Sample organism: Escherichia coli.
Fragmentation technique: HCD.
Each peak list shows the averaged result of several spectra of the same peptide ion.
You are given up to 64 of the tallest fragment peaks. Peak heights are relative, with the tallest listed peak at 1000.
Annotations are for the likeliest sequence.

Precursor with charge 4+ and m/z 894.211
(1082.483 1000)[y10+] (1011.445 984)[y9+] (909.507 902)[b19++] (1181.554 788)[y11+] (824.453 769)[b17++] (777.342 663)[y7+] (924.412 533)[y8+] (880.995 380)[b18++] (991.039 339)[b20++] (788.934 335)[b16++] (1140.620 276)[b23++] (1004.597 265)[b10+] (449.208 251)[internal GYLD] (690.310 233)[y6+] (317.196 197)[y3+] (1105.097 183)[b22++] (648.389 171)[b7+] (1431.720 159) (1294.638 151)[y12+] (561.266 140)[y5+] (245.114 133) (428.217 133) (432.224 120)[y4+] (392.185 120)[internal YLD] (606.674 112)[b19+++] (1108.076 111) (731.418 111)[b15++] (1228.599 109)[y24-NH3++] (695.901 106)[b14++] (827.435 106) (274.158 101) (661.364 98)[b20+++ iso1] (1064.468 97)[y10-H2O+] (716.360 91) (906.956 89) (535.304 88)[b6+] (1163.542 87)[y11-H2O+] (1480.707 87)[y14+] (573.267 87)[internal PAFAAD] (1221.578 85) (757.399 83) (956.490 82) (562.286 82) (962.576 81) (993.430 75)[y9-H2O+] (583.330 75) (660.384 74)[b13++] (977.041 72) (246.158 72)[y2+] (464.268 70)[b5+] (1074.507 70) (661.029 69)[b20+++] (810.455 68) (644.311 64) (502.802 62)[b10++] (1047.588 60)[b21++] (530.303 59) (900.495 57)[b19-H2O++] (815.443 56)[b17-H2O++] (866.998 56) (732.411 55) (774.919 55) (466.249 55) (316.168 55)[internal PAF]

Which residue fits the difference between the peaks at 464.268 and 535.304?
They sit 71.036 apart, and that matches alanine (A) (residue mass 71.037).

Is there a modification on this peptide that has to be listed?
None to report.

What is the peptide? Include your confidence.
LAAHAAIKEVPAFAADAIGYLDAIVASFSEEDAAR
ID confidence: 99%

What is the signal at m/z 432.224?
The m/z 432.224 peak is y4+, meaning the last 4 residues (DAAR), charge 1+.

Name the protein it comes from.
Adenylosuccinate lyase (purB, P0AB89), residues 47 to 81.